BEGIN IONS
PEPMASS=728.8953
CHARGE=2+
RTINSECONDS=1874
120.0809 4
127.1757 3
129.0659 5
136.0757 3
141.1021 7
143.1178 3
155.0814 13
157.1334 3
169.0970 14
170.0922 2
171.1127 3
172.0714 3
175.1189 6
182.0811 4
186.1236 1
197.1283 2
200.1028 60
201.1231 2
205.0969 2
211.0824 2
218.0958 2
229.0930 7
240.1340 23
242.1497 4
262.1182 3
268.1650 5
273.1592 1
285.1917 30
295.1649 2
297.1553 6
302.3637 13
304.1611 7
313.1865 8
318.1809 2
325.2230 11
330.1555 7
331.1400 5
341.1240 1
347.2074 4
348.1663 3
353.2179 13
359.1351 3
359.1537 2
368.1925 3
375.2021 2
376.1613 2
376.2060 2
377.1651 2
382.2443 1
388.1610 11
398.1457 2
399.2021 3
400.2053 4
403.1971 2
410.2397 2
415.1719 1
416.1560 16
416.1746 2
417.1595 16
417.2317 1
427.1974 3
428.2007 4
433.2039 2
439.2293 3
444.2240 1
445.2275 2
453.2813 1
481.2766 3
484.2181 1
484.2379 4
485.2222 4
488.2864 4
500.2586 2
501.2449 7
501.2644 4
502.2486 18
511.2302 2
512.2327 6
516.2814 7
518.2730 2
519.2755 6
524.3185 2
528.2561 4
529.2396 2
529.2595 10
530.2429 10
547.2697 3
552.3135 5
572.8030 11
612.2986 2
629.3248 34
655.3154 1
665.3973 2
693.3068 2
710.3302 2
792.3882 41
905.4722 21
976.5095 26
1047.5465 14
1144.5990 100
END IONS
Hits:
1. AGALPAAIYPVEER - 99%
Modified residues: none
Formula: C66H105N17O20
Monoisotopic mass: 1455.7722 Da
Protein: Protein translocase subunit SecD (secD, A0A128WSD9)
Protein's organism: Legionella pneumophila
Measured neutral mass: 1455.776 Da
Order not fixed by the main ion series: A1-G2, P10-V11
Peak assignments: b(2) (129.0659), immonium Y (136.0757), internal-PA-CO (141.1021), internal-PA (169.0970), y(1) (175.1189), internal-PV (197.1283), b(3) (200.1028), internal-PAA (240.1340), internal-GAL (242.1497), a(4) (285.1917), y(2) (304.1611), b(4) (313.1865), internal-ALPA (353.2179), a(5) (382.2443), b(5) (410.2397), y(3)-NH3 (416.1746), y(3) (433.2039), a(6) (453.2813), b(6) (481.2766), internal-PAAIY (516.2814), a(7) (524.3185), b(7) (552.3135), y(10)++ (572.8030), y(5)-NH3 (612.2986), y(5) (629.3248), b(8) (665.3973), y(6) (792.3882), y(7) (905.4722), y(8) (976.5095), y(9) (1047.5465), y(10) (1144.5990)

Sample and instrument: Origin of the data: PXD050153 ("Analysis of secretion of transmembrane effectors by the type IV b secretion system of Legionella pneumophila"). Taxon: Legionella pneumophila. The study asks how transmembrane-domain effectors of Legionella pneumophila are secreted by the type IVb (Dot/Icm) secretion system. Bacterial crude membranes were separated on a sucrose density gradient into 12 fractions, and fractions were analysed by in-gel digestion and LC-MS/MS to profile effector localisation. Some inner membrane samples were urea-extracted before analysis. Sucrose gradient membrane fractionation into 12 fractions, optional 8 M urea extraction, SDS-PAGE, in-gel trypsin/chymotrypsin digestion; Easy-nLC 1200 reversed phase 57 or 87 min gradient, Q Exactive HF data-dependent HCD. The digesting enzyme was trypsin. Peptides were fragmented with HCD.